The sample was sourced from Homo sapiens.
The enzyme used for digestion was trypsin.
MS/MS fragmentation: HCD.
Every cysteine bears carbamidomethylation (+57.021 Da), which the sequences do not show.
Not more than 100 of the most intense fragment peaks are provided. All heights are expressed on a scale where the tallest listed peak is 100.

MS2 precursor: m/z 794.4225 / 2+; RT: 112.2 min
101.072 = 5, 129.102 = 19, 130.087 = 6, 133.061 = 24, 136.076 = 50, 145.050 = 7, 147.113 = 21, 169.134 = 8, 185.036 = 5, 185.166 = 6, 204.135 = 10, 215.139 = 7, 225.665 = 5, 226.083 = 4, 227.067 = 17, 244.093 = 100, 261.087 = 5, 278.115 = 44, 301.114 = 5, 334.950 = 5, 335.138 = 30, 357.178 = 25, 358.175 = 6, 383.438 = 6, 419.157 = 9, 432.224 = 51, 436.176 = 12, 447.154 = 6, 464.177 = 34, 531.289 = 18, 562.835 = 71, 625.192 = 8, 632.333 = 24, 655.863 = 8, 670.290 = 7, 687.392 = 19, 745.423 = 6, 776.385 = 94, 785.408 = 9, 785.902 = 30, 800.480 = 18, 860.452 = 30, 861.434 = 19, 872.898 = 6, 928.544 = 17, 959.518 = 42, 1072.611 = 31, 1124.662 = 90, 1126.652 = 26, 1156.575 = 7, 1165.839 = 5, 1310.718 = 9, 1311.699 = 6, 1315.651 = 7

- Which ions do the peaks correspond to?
  - 147.113: y(1) +K
- 204.135: y(2) +G
- 432.224: y(4) +PM
- 531.289: y(5) +V
- 687.392: y(6) +R
- 800.480: y(7) +I
- 928.544: y(8) +Q
- 1124.662: y(10) +PV
- 562.835: y(10)^2
- 1310.718: y(12) +GE
- 655.863: y(12)^2
- 278.115: b(2) +YN
- 335.138: b(3) +G
- 464.177: b(4) +E
- 129.102: y(1)-H2O
- 130.087: y(1)-NH3
- 261.087: b(2)-NH3
- 447.154: b(4)-NH3
- 785.408: p-H2O^2
- 785.902: p-NH3^2
- 301.114: internal NGE
- 101.072: imm. Q
- 136.076: imm. Y

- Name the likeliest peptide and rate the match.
  YNGEPVQIRVPMGK
How sure: 99%
Also possible: -

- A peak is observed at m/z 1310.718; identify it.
  The signal at m/z 1310.718 corresponds to y(12), namely the last 12 residues (GEPVQIRVPMGK), charge 1+.

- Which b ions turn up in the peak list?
  b2, b3 and b4.